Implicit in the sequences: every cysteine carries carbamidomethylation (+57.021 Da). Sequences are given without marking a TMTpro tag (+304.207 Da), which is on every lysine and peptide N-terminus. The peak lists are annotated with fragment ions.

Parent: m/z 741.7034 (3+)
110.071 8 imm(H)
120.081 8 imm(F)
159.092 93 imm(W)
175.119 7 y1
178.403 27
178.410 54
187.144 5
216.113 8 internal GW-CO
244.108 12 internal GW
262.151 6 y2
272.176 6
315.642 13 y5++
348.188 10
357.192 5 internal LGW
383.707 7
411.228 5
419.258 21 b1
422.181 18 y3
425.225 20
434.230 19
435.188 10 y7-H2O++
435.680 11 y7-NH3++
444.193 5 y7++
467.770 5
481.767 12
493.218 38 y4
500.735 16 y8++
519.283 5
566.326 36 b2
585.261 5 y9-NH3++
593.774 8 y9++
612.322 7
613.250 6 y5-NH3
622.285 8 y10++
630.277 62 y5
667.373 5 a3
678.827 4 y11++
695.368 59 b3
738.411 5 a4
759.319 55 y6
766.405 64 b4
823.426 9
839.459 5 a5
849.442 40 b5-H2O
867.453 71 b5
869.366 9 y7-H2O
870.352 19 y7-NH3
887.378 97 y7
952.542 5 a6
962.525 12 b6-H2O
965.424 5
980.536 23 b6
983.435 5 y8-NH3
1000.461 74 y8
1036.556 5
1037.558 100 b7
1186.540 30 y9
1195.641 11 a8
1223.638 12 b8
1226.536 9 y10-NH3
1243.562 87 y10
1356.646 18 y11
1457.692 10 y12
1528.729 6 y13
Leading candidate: NFEATLGWLQEHACSR - 99%
Modifications: only the fixed ones
Formula: C91[13C]7H148N26[15N]2O29S
Precursor mass error: +0.9 ppm
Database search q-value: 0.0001
Protein: Leucine--tRNA ligase, cytoplasmic (LARS1, Q9P2J5)
Location: 560-575
Species: Homo sapiens
Residues whose order the peaks leave open: none

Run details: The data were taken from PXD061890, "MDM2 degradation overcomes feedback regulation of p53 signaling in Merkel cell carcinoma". Sample organism: Homo sapiens. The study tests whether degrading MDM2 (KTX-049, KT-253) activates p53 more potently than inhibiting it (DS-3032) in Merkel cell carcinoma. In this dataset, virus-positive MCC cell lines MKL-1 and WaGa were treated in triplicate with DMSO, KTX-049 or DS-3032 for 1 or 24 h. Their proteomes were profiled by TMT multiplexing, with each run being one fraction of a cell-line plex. Proteins were digested with trypsin. Run on Orbitrap Fusion Lumos, fragmented with HCD.